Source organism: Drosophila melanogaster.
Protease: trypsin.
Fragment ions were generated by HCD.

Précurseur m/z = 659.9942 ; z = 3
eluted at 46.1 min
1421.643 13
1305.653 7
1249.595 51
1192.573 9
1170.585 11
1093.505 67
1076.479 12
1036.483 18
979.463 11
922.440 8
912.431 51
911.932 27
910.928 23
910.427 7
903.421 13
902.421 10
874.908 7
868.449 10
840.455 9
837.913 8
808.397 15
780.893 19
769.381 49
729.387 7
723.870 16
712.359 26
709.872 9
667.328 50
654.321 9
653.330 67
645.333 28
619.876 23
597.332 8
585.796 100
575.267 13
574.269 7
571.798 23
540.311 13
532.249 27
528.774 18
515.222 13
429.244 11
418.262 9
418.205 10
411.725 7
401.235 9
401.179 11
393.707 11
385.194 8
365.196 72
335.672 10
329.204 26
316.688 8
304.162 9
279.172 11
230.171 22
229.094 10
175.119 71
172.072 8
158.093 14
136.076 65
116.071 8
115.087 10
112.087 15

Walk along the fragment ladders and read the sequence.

The neutral mass of the precursor (m/z 659.9942, 3+) is 1976.961 Da.

y series, reading in from the C-terminus, initial value water plus a proton (19.018):
y1 175.119: +156.101 = R
y2 304.162: +129.043 = E
y3 418.205: +114.043 = N
y4 532.249: +114.044 = N
y5 645.333: +113.084 = L/I
y6 808.397: +163.064 = Y
y7 922.440: +114.043 = N
y8 979.463: +57.023 = G
y9 1036.483: +57.020 = G
y10 1093.505: +57.022 = G
y11 1192.573: +99.068 = V
y12 1249.595: +57.022 = G
y14 1421.643: +172.048 = a gap (could be D + G, in either order)
Whole peptide (MH+) minus the last y ion: 556.33 = an unread stretch

b series, read from the N-terminus, starting from a proton (1.007):
b ion 401.235: +400.228 = a gap (could be G + N, after taking off the terminal +229.16, in either order)
b ion 729.387: +328.152 = an unread stretch
b ion 1170.585: +441.198 = an unread stretch

Given the precursor mass, the b ion at 401.235 and the y ion at 1421.643 break bonds that are 156.10 apart: R

Together the steps give (400.228 Da)R(172.048 Da)GVGGGNYLNNER, with each open stretch written as its mass. L is written for L/I.

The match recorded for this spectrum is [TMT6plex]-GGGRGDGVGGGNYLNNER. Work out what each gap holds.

400.228: [TMT6plex]-GGG, 400.227 by calculation
172.048: GD, 172.048 by calculation
Whole peptide: calculated 1976.962 Da, measured 1976.961.

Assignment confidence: very strong
Fragment ions: R-NH3 immonium (112.087) | Y immonium (136.076) | y1-NH3 (158.093) | internal GN (172.072) | y1 (175.119) | internal NN (229.094) | intact tag (230.171) | b4++ (279.172) | y2 (304.162) | b6++ (365.196) | b7-NH3++ (385.194) | b7++ (393.707) | y3-NH3 (401.179) | b3 (401.235) | y3 (418.205) | y4-NH3 (515.222) | b11++ (528.774) | y4 (532.249) | b4-NH3 (540.311) | b12++ (585.796) | b5-NH3 (597.332) | y5 (645.333) | prec-NH3+++ (654.321) | b13++ (667.328) | b6-NH3 (712.359) | b14++ (723.870) | b6 (729.387) | b7-NH3 (769.381) | b15++ (780.893) | y6 (808.397) | b16++ (837.913) | b8-NH3 (868.449) | y7 (922.440) | y8 (979.463) | y9 (1036.483) | y10-NH3 (1076.479) | y10 (1093.505) | b12 (1170.585) | y11 (1192.573) | y12 (1249.595) | y14 (1421.643)